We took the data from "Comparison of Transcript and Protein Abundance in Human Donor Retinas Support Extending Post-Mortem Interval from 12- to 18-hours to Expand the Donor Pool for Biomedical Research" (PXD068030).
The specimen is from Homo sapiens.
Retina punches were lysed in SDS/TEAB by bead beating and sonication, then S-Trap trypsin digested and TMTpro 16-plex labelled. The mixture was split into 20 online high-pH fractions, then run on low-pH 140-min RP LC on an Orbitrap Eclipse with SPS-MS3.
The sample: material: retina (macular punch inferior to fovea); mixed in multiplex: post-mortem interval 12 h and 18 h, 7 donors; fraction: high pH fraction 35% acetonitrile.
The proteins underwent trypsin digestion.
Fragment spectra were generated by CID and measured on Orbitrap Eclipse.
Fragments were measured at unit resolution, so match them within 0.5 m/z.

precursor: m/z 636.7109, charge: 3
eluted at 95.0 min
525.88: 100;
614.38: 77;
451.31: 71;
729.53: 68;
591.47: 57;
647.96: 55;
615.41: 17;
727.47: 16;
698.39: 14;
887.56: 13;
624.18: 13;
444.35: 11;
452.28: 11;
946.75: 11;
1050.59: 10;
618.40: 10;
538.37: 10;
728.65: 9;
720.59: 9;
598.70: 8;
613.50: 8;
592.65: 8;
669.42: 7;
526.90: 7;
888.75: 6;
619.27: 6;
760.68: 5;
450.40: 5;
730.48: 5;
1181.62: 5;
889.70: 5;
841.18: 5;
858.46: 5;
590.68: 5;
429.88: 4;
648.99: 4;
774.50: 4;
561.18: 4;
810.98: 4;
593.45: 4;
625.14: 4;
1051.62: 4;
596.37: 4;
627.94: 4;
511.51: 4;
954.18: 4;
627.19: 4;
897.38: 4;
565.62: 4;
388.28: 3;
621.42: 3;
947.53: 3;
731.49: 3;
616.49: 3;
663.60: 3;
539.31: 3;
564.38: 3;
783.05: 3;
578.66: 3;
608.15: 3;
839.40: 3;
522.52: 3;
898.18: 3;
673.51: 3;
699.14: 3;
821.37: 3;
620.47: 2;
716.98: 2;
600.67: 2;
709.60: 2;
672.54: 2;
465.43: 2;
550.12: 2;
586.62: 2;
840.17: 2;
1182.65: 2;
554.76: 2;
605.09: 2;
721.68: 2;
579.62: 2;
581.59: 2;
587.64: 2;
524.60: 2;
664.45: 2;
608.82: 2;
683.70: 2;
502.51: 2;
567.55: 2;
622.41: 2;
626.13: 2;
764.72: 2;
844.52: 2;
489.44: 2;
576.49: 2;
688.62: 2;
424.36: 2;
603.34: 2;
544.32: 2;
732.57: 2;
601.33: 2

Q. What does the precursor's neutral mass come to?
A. Multiplying (m/z − 1.00728) by 3 gives a neutral mass of 1907.111 Da.

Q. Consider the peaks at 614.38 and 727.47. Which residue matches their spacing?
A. Spacing 113.09 -> leucine or isoleucine (L/I), residue mass 113.08.

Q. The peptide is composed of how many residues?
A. Its length is 10 residues.

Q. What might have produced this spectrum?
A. (tmtpro)-QILDLYMLYK(tmtpro)
Confidence: firm, 99%

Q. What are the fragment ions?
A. 444.35 (b5 2+), 451.31 (y1), 452.28 (y1 iso1), 525.88 (b6 2+), 591.47 (b7 2+), 596.37 (y2-H2O), 614.38 (y2), 615.41 (y2 iso1), 647.96 (b8 2+), 720.59 (b9-H2O 2+), 727.47 (y3), 728.65 (y3 iso1), 729.53 (b9 2+), 774.50 (b4), 858.46 (y4), 887.56 (b5), 888.75 (b5 iso1), 1050.59 (b6), 1051.62 (b6 iso1), 1181.62 (b7), 1182.65 (b7 iso1)

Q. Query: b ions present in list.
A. b4, b5, b6, b7, b8 and b9.

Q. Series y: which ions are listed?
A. y1, y2, y3 and y4.

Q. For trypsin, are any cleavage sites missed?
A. It has none.

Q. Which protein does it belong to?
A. AT-rich interactive domain-containing protein 3B (ARID3B, Q8IVW6), residues 245 to 254.